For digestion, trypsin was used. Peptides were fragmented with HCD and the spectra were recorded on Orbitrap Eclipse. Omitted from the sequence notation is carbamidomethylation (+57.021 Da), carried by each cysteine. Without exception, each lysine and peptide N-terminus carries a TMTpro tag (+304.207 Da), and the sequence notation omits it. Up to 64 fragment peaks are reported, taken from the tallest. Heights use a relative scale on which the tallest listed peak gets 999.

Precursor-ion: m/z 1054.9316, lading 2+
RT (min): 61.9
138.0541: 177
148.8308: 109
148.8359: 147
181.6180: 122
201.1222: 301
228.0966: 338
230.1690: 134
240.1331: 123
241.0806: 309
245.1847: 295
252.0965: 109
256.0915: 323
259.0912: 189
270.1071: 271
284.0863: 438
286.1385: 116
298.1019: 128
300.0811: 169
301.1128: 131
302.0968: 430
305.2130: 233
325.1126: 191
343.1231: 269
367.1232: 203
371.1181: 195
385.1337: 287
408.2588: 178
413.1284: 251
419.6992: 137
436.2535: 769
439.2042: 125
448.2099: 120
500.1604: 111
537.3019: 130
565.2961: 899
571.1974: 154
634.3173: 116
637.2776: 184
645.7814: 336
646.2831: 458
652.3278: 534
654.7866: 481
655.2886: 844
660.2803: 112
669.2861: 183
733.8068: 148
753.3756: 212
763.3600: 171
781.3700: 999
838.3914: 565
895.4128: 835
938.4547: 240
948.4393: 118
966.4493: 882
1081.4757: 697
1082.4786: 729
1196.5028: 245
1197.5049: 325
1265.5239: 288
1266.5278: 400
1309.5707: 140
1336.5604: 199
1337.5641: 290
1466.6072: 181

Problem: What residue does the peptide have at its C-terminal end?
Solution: Leucine or isoleucine (L/I)

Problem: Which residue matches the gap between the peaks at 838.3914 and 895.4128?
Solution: The spacing of 57.0214 matches glycine (G), whose residue mass is 57.0215.

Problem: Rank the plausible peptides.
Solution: MESEGGADDS[+79.9663]AEEGDLL
ID confidence: 0.99

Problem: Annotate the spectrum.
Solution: 781.3700 b4; 565.2961 b2; 966.4493 b7; 895.4128 b6; 436.2535 b1; 1082.4786 b8 M+1; 1081.4757 b8; 838.3914 b5; 652.3278 b3; 302.0968 int(ADD); 1266.5278 b10-H3PO4 M+1; 1197.5049 b9 M+1; 241.0806 int(EE-H2O); 245.1847 y2; 1337.5641 b11-H3PO4 M+1; 1265.5239 b10-H3PO4; 1196.5028 b9; 938.4547 a7; 305.2130 tag ion; 753.3756 a4; 1336.5604 b11-H3PO4; 259.0912 int(EE); 408.2588 a1; 763.3600 b4-H2O; 301.1128 int(GGAD); 537.3019 a2; 948.4393 b7-H2O; 634.3173 b3-H2O; 286.1385 int(GDL)

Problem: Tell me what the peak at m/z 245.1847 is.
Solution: m/z 245.1847 is y2: the last 2 residues (LL), charge 1+.

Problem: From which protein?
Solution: Heterogeneous nuclear ribonucleoproteins C1/C2 (HNRNPC, P07910), residues 251 to 267.